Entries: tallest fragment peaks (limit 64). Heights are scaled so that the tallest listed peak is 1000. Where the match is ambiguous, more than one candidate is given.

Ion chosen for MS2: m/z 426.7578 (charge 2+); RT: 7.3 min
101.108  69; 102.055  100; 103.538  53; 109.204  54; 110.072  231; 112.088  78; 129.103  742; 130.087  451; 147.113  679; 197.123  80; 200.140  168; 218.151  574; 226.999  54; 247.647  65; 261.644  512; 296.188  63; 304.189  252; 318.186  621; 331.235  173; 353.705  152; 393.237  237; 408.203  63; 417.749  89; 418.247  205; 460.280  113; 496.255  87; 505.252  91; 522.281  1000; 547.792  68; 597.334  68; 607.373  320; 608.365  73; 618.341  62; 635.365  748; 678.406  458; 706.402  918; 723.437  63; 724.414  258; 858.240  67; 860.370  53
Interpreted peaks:
  147.11 y1
  218.15 y2
  331.24 y3
  460.28 y4
  597.33 y5
  393.24 b3
  522.28 b4
  261.64 b4²⁺
  635.37 b5
  318.19 b5²⁺
  706.40 b6
  353.71 b6²⁺
  129.10 y1-H2O
  130.09 y1-NH3
  200.14 y2-H2O
  505.25 b4-NH3
  618.34 b5-NH3
  607.37 a5
  678.41 a6
  417.75 parent-H2O²⁺
  418.25 parent-NH3²⁺
  101.11 imm K
  102.06 imm E
  110.07 imm H
  112.09 imm R-NH3
Sequence: RVHELAK
Reliability: 0.99
Mods: none
Molecular formula: C37H65N13O10
Calculated mass: 851.4977 Da
Mass error: +3.9 ppm
Share of listed intensity explained: 87%
Backbone bonds with an ion: 5 of 6
Order not shown by the fragments: R1-V2

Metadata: The sample analysed here came from Desulfofundulus sp. TPOSR. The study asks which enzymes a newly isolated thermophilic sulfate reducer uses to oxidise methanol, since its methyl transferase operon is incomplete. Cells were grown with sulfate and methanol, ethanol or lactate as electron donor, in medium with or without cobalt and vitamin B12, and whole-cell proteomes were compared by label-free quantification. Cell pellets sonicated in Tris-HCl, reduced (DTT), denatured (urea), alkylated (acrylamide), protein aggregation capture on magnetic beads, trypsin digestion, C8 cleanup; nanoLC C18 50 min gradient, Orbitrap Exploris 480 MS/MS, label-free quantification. Sample details: strain: TPOSR (DSM 110707); genome: GCF_011393055.1; material: cells; treatment: lactate (20 mM) as electron donor; time: mid-exponential phase. Digestion of the proteins employed trypsin. Setup: Orbitrap Exploris 480, HCD.